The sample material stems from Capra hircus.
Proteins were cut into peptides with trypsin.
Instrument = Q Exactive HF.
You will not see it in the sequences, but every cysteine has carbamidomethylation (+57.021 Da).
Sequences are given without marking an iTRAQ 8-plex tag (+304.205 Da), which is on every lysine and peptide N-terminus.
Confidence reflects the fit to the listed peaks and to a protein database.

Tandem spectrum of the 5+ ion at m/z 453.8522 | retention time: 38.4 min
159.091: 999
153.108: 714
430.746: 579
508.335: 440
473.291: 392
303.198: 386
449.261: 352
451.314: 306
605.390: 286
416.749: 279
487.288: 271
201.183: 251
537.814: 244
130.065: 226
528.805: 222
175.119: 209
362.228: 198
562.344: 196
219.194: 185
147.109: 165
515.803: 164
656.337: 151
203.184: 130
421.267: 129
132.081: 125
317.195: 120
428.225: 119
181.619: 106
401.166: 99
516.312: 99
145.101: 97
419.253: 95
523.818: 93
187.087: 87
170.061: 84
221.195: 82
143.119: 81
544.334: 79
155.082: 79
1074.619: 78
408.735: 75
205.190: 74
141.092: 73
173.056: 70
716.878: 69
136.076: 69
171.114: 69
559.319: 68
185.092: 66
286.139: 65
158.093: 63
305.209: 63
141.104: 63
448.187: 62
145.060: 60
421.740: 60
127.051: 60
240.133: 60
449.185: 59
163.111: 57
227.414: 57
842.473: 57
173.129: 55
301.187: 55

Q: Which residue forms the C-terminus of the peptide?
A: Lysine (K)

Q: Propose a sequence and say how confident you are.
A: NRPTSITWDGLDPGK, secure, 99%

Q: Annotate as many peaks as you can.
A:
159.091  imm(W)
430.746  b5(2+)
508.335  y2
303.198  y3(2+)
451.314  y1
605.390  y3
487.288  b6(2+)
537.814  b7(2+)
528.805  b7-H2O(2+)
401.166  DGLD internal
419.253  b1
1074.619  b7
408.735  y5-NH3(2+)
716.878  b10(2+)
286.139  PTS internal
305.209  tag ion
421.740  b5-H2O(2+)
842.473  b5-H2O

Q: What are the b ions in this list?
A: b1, b5, b6, b7 and b10.

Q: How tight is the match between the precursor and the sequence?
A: We calculate m/z 453.8548, so the error is -5.7 ppm.

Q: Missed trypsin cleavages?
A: Zero missed sites.